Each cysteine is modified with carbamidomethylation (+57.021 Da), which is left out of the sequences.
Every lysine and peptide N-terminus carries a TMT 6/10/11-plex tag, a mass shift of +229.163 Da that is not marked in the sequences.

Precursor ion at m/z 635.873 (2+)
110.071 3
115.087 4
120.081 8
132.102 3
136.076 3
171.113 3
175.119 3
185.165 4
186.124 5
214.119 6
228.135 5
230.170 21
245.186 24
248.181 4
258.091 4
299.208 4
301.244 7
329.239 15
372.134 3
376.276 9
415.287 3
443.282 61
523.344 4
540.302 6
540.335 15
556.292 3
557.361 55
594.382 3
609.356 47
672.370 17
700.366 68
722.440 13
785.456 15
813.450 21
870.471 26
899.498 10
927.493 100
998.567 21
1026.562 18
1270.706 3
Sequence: VNPCIGGVIL (near certain, 99%)
PTMs: only the fixed ones
Formula: C54[13C]4H100N13[15N]O15S
Calculated monoisotopic mass: 1269.7318 Da
Matched intensity: 72%
Bond coverage: 9 of 9
Taxon: Homo sapiens
Measured neutral mass: 1269.731 Da
Specificity: one end was not made by the enzyme
Residues whose order the peaks leave open: none
Explained peaks: 132.102 (y1) | 171.113 (internal IG) | 214.119 (internal GGV) | 228.135 (internal IGG) | 230.170 (cleaved tag) | 245.186 (y2) | 258.091 (internal PC) | 301.244 (a1) | 329.239 (b1) | 372.134 (internal NPC) | 415.287 (a2) | 443.282 (b2) | 540.335 (b3) | 672.370 (a4) | 700.366 (b4) | 785.456 (a5) | 813.450 (b5) | 870.471 (b6) | 899.498 (a7) | 927.493 (b7) | 998.567 (a8) | 1026.562 (b8)

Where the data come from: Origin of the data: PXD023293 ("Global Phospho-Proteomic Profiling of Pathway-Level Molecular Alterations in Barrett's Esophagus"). In terms of species, the sample is from Homo sapiens. Sample details: material: esophageal biopsy; multiplexed: Barrett's esophagus, paired adjacent normal and non-Barrett's control biopsies. Proteins were digested with trypsin. The instrument used was Q Exactive HF-X. Fragment m/z values are singly charged equivalents where a charge could be assigned, and as recorded otherwise.